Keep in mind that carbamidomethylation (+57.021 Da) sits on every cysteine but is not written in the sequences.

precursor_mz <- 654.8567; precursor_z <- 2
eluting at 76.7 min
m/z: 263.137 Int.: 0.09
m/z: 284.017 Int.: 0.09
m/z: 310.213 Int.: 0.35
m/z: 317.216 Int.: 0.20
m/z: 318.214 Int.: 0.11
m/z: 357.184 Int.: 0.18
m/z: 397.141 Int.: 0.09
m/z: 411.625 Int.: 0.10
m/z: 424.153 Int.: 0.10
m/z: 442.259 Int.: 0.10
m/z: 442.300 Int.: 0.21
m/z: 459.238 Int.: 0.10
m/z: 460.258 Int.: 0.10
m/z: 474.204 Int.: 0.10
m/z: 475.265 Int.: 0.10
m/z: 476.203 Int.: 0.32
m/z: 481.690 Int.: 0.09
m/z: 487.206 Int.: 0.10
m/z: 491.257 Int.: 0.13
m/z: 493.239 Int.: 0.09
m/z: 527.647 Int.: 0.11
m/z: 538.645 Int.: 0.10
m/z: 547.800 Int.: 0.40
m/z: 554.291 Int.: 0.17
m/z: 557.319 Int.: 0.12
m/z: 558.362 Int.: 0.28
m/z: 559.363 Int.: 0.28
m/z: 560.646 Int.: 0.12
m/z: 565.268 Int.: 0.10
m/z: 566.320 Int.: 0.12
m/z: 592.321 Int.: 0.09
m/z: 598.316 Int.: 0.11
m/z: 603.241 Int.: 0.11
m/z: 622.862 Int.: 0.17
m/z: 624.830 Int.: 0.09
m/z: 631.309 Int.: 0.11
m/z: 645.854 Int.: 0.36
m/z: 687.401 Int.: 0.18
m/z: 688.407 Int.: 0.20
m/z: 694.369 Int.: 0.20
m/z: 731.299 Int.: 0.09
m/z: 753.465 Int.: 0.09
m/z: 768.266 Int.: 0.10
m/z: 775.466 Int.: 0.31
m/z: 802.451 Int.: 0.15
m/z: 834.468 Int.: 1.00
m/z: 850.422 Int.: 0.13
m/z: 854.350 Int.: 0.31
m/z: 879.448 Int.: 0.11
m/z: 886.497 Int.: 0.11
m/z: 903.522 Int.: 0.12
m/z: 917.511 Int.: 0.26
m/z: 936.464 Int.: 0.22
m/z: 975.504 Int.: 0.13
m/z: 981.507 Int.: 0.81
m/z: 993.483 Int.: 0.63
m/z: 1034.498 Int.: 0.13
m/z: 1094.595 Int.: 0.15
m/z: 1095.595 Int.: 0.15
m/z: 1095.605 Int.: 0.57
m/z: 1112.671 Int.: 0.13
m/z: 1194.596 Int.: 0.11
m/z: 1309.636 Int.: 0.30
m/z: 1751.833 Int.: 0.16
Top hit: LTLM[+15.9949]FEIQGLK
Confidence: high, 90%
Other possibilities: nothing close
Modified residues: oxidation on M4 | Calculated mass: 1307.7159 Da | Share of listed intensity explained: 40% | Stretches of unproven order: I7-Q8, G9-K11
Interpreted peaks:
- 834.47: y7
- 981.51: y8
- 547.80: y9++
- 645.85: precursor-H2O++
- 310.21: b3-H2O
- 558.36: y5
- 917.51: y8-CH4SO
- 317.22: y3
- 687.40: y6
- 622.86: precursor-CH4SO++
- 1095.60: y9 isotope
- 1094.60: y9
- 491.26: y8++
- 975.50: b8-NH3
- 566.32: y10-CH4SO++
- 598.32: y10++
- 475.27: b4
- 424.15: internal-M[+15.9949]FE

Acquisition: Species: Bos taurus. Proteins were digested with trypsin. MS/MS acquired on timsTOF Pro.